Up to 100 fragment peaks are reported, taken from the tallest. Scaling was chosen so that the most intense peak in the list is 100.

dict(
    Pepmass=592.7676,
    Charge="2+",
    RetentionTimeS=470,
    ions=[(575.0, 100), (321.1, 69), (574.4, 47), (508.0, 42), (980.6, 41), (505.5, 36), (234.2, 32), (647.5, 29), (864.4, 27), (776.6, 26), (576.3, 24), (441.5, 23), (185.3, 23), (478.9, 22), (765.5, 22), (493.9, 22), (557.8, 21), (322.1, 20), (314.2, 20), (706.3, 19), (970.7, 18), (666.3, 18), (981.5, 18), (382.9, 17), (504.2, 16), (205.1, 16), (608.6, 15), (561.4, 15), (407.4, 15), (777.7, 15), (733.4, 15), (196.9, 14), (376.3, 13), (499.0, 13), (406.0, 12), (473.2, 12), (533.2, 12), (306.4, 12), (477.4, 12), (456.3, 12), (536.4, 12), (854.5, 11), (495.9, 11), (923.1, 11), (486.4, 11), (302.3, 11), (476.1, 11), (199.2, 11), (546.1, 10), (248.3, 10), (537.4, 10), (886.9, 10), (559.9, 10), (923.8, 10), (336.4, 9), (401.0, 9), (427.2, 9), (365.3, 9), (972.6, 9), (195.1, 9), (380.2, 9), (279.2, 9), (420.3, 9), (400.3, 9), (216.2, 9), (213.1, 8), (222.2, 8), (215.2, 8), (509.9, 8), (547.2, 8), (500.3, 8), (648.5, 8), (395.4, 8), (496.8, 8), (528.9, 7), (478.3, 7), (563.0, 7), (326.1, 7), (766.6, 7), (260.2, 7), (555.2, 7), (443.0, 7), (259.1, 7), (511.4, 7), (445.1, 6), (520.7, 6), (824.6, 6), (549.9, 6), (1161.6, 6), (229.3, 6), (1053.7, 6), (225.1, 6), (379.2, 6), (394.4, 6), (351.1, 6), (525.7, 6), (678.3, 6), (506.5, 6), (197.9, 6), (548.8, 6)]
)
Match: GM(+15.99)GGAM(+15.99)DLVSSK (90%)
Modified residues: oxidation on M2 and oxidation on M6
Molecular formula: C46H81N13O19S2
Monoisotopic mass: 1183.5213 Da
Precursor error: -0.6 ppm
Matched intensity: 18%
Bonds covered: 4 of 11
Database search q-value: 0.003
Observed mass: 1183.521 Da
Interpreted peaks: y3 321.1; y10 980.6; y2 or a3 234.2; b9 864.4; b8 765.5; y10 13C 981.5; b2 205.1; y5 533.2; y4 420.3; y2-18 216.2; b8 13C 766.6

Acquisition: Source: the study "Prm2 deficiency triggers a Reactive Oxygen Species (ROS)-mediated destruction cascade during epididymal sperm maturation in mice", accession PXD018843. The sample material stems from Mus musculus. Sperm lysed in RIPA with DTT; SDS-PAGE, lanes cut into 12 fractions, in-gel tryptic digestion; nanoAcquity LC on HSS-T3 C18 column coupled to LTQ Orbitrap Elite; label-free quantification. Proteins were proteolysed with trypsin. Peptides were fragmented with CID and the spectra were recorded on LTQ Orbitrap Elite. Low-resolution MS/MS; allow 0.5 m/z on fragment masses.